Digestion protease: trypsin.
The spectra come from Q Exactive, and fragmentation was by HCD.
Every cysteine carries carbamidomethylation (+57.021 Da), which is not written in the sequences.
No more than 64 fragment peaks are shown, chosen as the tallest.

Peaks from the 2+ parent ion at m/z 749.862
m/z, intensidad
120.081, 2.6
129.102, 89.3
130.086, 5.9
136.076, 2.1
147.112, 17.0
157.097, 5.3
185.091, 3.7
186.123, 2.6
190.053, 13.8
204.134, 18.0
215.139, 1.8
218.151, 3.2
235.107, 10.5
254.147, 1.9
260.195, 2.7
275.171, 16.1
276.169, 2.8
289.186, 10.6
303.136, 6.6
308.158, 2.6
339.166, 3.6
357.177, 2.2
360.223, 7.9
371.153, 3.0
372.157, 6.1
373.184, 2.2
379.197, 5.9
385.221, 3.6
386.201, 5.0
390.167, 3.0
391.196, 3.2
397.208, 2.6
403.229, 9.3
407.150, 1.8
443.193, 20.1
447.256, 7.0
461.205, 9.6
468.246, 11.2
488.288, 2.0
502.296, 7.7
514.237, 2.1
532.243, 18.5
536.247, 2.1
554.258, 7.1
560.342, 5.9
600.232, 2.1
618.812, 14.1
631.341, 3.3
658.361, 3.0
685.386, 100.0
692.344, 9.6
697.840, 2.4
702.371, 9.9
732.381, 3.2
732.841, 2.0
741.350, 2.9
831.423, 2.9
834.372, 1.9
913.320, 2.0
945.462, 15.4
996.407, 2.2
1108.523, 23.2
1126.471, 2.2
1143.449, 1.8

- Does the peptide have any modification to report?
  No, none.

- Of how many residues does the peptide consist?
  13 amino acid residues.

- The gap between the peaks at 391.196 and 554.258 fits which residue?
  The spacing of 163.062 matches tyrosine (Y), whose residue mass is 163.063.

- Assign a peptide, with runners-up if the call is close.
  DFKYNEAEVQAGK
Confidence: 99%

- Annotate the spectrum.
  y1 147.112, y2 204.134, y3 275.171, y4 403.229, y5 502.296, y6 631.341, y7 702.371, y8 831.423, y9 945.462, y10 1108.523, y11++ 618.812, y12++ 692.344, b3 391.196, b4 554.258, y1-H2O 129.102, y1-NH3 130.086, y2-H2O 186.123, y4-H2O 385.221, y4-NH3 386.201, b3-H2O 373.184, b4-H2O 536.247, b6-H2O++ 390.167, a2 235.107, p-NH3++ 741.350, int(EVQ-H2O) 339.166, int(EVQ) 357.177, imm(F) 120.081, imm(Y) 136.076

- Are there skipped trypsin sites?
  1, after K3.